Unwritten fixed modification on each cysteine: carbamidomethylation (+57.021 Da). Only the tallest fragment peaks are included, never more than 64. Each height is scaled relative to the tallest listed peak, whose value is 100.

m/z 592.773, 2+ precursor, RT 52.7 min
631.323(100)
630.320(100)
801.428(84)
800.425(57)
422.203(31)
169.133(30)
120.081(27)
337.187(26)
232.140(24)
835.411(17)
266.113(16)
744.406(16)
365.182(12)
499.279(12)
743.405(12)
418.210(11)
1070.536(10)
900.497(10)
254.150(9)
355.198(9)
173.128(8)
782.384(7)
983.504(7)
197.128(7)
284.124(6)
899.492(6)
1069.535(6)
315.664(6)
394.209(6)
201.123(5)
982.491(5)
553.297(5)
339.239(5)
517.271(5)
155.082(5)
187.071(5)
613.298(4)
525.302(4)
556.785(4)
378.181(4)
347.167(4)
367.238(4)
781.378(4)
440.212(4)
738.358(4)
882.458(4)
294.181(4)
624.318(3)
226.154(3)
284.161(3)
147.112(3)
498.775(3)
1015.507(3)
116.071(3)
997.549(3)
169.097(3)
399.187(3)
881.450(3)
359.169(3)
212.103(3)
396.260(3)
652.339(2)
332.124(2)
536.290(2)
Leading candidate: DSFPNFVACK
ID confidence: 90%
Other contenders: n/a
Mods: only the fixed ones
Formula: C53H77N13O16S
Monoisotopic mass: 1183.5332 Da
Explained intensity: 10%
Bonds covered: 6 of 9
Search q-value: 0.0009
Peak annotations:
* 120.081 = imm. F
* 835.411 = y7
* 418.210 = y7(2+)
* 982.491 = y8
* 378.181 = y3
* 738.358 = y6
* 624.318 = y5
* 147.112 = y1
* 332.124 = b3-H2O

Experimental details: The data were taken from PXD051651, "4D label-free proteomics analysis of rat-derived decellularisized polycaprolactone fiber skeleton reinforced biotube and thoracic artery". The sample was sourced from Rattus norvegicus. Sample conditions: material: decellularized polycaprolactone fiber reinforced biotube. The peptides result from digestion with trypsin. For these measurements the instrument was Orbitrap Fusion and fragmentation was done by HCD.